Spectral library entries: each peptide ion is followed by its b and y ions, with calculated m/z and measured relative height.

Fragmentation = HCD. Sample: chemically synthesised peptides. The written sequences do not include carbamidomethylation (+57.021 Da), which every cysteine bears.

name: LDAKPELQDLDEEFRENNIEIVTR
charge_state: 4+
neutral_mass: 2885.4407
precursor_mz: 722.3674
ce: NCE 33
mzs: [1230.106, 1087.574, 1079.008, 1060.516, 1010.515, 996.487, 964.965, 958.532, 938.974, 882.432, 824.918, 820.406, 767.430, 760.397, 730.446, 695.875, 654.346, 622.341, 617.362, 505.761, 488.319, 428.250, 375.235, 300.155, 276.167, 229.118, 175.119]
intensities: [24, 6, 12, 9, 30, 53, 6, 5, 33, 100, 51, 8, 20, 24, 6, 23, 18, 10, 66, 12, 35, 13, 11, 8, 12, 34, 25]
label: ["y(20)++", "y(9)", "b(18)++", "y(17)++", "b(9)", "y(16)++", "b(16)++", "y(8)", "y(15)++", "y(14)++", "y(13)++", "y(20)+++", "b(7)", "y(12)++", "y(6)", "y(11)++", "b(6)", "y(10)++", "y(5)", "b(9)++", "y(4)", "b(4)", "y(3)", "b(3)", "y(2)", "b(2)", "y(1)"]

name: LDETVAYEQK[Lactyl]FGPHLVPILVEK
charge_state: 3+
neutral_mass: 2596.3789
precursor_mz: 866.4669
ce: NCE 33
mzs: [1676.973, 1548.915, 1348.799, 1201.730, 1144.709, 1120.620, 1070.096, 1047.656, 1020.562, 985.043, 910.597, 903.512, 838.990, 797.513, 774.961, 698.445, 674.903, 629.314, 601.369, 572.858, 558.277, 524.332, 488.308, 459.209, 375.224, 358.161, 276.155, 229.118, 147.113]
intensities: [5, 12, 34, 44, 22, 5, 16, 8, 66, 50, 13, 28, 13, 21, 18, 100, 10, 5, 3, 5, 8, 3, 24, 27, 39, 29, 45, 79, 39]
label: ["y(14)", "y(13)", "y(12)", "y(11)", "y(10)", "y(19)++", "y(18)++", "y(9)", "y(17)++", "y(16)++", "y(8)", "y(15)++", "y(14)++", "y(7)", "y(13)++", "y(6)", "y(12)++", "b(6)", "y(11)++", "y(10)++", "b(5)", "y(9)++", "y(4)", "b(4)", "y(3)", "b(3)", "y(2)", "b(2)", "y(1)"]

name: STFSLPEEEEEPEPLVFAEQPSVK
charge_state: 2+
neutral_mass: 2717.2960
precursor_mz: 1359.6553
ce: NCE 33
mzs: [1440.773, 1214.678, 1004.541, 905.473, 785.412, 758.404, 430.266, 423.187, 333.213, 189.087]
intensities: [87, 54, 30, 65, 22, 32, 100, 38, 18, 38]
label: ["y(13)", "y(11)", "y(9)", "y(8)", "y(14)++", "y(7)", "y(4)", "b(4)", "y(3)", "b(2)"]

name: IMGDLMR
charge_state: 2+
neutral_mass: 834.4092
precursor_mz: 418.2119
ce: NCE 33
mzs: [722.332, 591.292, 534.270, 419.243, 417.180, 306.159, 245.132, 175.119]
intensities: [85, 100, 5, 64, 5, 4, 5, 40]
label: ["y(6)", "y(5)", "y(4)", "y(3)", "b(4)", "y(2)", "b(2)", "y(1)"]

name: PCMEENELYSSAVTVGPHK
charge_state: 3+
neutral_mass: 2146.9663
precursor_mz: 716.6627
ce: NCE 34
mzs: [1258.679, 1145.595, 1003.386, 982.532, 895.500, 890.302, 808.468, 761.259, 737.430, 647.216, 638.362, 537.314, 518.174, 491.769, 438.246, 389.131, 381.224, 369.219, 284.172, 258.091, 147.113]
intensities: [5, 70, 38, 100, 57, 99, 35, 38, 47, 33, 68, 33, 36, 3, 74, 22, 32, 6, 21, 27, 34]
label: ["y(12)", "y(11)", "b(8)", "y(10)", "y(9)", "b(7)", "y(8)", "b(6)", "y(7)", "b(5)", "y(6)", "y(5)", "b(4)", "y(10)++", "y(4)", "b(3)", "y(3)", "y(7)++", "y(2)", "b(2)", "y(1)"]

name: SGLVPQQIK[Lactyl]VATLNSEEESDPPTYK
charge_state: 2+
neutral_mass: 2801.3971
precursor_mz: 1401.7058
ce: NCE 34
mzs: [1680.760, 1395.591, 1065.474, 1023.583, 936.431, 807.388, 710.383, 605.329, 508.277, 357.213, 310.176, 258.145, 147.113]
intensities: [4, 2, 2, 2, 2, 2, 2, 100, 9, 1, 2, 15, 2]
label: ["y(15)", "y(12)", "y(9)", "b(9)", "y(8)", "y(7)", "b(7)", "y(5)", "y(4)", "b(4)", "y(2)", "b(3)", "y(1)"]

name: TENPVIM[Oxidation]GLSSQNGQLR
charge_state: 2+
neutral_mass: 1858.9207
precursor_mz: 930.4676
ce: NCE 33
mzs: [858.403, 801.381, 654.346, 541.262, 473.283, 442.193, 416.262, 345.140, 288.203, 231.098, 175.119]
intensities: [3, 3, 5, 16, 100, 16, 4, 26, 5, 34, 23]
label: ["b(8)", "b(7)", "b(6)", "b(5)", "y(4)", "b(4)", "y(3)", "b(3)", "y(2)", "b(2)", "y(1)"]

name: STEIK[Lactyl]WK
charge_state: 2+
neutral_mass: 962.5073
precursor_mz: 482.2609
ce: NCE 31
mzs: [876.483, 817.409, 775.435, 646.392, 533.308, 438.745, 431.214, 333.192, 323.700, 318.130, 316.169, 189.087, 147.113]
intensities: [8, 1, 100, 72, 64, 6, 3, 66, 2, 15, 5, 54, 24]
label: ["y(6)", "b(6)", "y(5)", "y(4)", "y(3)", "y(6)++", "b(4)", "y(2)", "y(4)++", "b(3)", "b(5)++", "b(2)", "y(1)"]

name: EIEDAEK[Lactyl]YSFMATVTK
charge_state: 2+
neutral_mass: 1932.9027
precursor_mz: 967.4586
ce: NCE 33
mzs: [1691.783, 1562.741, 1447.714, 1376.677, 1247.634, 1047.518, 887.399, 884.455, 797.423, 687.283, 650.354, 558.241, 519.314, 487.203, 448.277, 372.177, 347.229, 248.160, 243.134, 147.113]
intensities: [20, 23, 21, 34, 60, 100, 6, 83, 21, 14, 27, 12, 41, 9, 41, 29, 27, 43, 42, 28]
label: ["y(14)", "y(13)", "y(12)", "y(11)", "y(10)", "y(9)", "b(7)", "y(8)", "y(7)", "b(6)", "y(6)", "b(5)", "y(5)", "b(4)", "y(4)", "b(3)", "y(3)", "y(2)", "b(2)", "y(1)"]

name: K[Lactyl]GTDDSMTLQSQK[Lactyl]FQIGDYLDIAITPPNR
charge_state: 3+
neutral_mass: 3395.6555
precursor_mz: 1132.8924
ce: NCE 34
mzs: [1711.784, 1685.886, 1557.827, 1444.743, 1387.722, 1364.600, 1272.695, 1236.541, 1149.509, 1109.631, 1021.451, 996.547, 908.367, 881.520, 807.319, 782.862, 768.436, 697.399, 676.278, 589.246, 584.315, 483.267, 474.219, 359.193, 258.145, 175.119]
intensities: [2, 3, 11, 35, 3, 5, 13, 2, 7, 11, 2, 18, 4, 18, 3, 4, 29, 15, 2, 5, 36, 100, 3, 6, 25, 15]
label: ["b(14)", "y(15)", "y(14)", "y(13)", "y(12)", "b(12)", "y(11)", "b(11)", "b(10)", "y(10)", "b(9)", "y(9)", "b(8)", "y(8)", "b(7)", "b(13)++", "y(7)", "y(6)", "b(6)", "b(5)", "y(5)", "y(4)", "b(4)", "b(3)", "b(2)", "y(1)"]

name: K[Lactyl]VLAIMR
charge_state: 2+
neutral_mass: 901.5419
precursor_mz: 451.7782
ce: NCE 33
mzs: [702.433, 603.365, 490.281, 484.313, 419.243, 413.276, 306.159, 300.192, 175.119]
intensities: [27, 100, 25, 1, 7, 4, 7, 12, 22]
label: ["y(6)", "y(5)", "y(4)", "b(4)", "y(3)", "b(3)", "y(2)", "b(2)", "y(1)"]

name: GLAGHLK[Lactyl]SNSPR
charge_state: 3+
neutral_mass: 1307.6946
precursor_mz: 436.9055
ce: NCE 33
mzs: [1067.559, 1010.538, 873.479, 760.395, 569.802, 560.279, 549.314, 534.283, 505.773, 473.247, 437.243, 436.230, 359.204, 272.172, 242.150, 175.119, 171.113]
intensities: [1, 3, 97, 100, 52, 63, 2, 16, 55, 15, 2, 2, 11, 14, 2, 15, 27]
label: ["y(9)", "y(8)", "y(7)", "y(6)", "y(10)++", "y(5)", "b(6)", "y(9)++", "y(8)++", "y(4)", "y(7)++", "b(5)", "y(3)", "y(2)", "b(3)", "y(1)", "b(2)"]

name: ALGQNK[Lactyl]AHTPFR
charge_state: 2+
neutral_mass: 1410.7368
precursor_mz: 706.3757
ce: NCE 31
mzs: [1237.632, 1227.623, 1170.601, 1042.543, 993.511, 928.500, 892.464, 755.405, 728.384, 684.367, 670.857, 657.347, 619.320, 614.315, 585.804, 521.775, 520.288, 484.251, 464.754, 419.240, 378.206, 370.208, 322.187, 242.150, 185.128, 175.119]
intensities: [1, 33, 6, 34, 17, 31, 18, 4, 70, 14, 18, 69, 5, 62, 11, 15, 65, 4, 4, 100, 3, 21, 2, 11, 42, 43]
label: ["b(11)", "y(10)", "y(9)", "y(8)", "b(9)", "y(7)", "b(8)", "b(7)", "y(6)", "b(6)", "y(11)++", "y(5)", "b(11)++", "y(10)++", "y(9)++", "y(8)++", "y(4)", "b(5)", "y(7)++", "y(3)", "b(7)++", "b(4)", "y(2)", "b(3)", "b(2)", "y(1)"]